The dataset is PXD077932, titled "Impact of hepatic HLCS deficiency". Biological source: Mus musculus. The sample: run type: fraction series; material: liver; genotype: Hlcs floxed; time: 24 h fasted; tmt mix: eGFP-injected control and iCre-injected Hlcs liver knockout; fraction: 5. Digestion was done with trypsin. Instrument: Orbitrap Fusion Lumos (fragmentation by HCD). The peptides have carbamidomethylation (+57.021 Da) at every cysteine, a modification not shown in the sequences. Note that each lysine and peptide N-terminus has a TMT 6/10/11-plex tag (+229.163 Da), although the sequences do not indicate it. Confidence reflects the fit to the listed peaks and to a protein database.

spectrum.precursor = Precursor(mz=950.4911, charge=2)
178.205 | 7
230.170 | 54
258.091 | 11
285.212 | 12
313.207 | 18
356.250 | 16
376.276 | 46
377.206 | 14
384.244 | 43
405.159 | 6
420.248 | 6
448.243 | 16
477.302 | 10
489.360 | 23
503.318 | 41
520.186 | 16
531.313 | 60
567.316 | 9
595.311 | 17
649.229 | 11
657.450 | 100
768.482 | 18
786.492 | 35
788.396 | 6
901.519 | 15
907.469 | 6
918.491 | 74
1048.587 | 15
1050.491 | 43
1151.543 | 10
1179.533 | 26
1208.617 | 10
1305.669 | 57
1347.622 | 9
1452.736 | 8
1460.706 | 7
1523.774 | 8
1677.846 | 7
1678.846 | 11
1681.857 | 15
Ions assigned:
- y(1), 376.28
- y(2), 489.36
- y(4), 657.45
- y(5), 786.49
- y(6), 901.52
- y(7), 1048.59
- y(8), 1208.62
- y(9), 1305.67
- y(10), 1452.74
- y(11), 1523.77
- b(1), 377.21
- b(2), 448.24
- b(3), 595.31
- y(5)-H2O, 768.48
- b(2)-CH4SO, 384.24
- b(3)-CH4SO, 531.31
- b(5)-CH4SO, 788.40
- b(7)-CH4SO, 1050.49
- b(8)-CH4SO, 1179.53
- b(10)-CH4SO, 1347.62
- b(11)-CH4SO, 1460.71
- a(2), 420.25
- a(3), 567.32
- parent-CH4SO 2+, 918.49
- internal PC, 258.09
- internal FPC, 405.16
- internal PCFD, 520.19
- internal PCFDE, 649.23
- tag ion, 230.17
Likeliest peptide: M(ox)AFPCFDEPALK
Reliability: 99%
Runners-up: none found
Formula: C81[13C]8H136N16[15N]2O23S2
Calculated mass: 1898.9676 Da
Precursor error: +0.0 ppm
Explained intensity: 83%
Bond coverage: 10 of 11
Neutral mass: 1898.968 Da
Order not shown by the fragments: P9-A10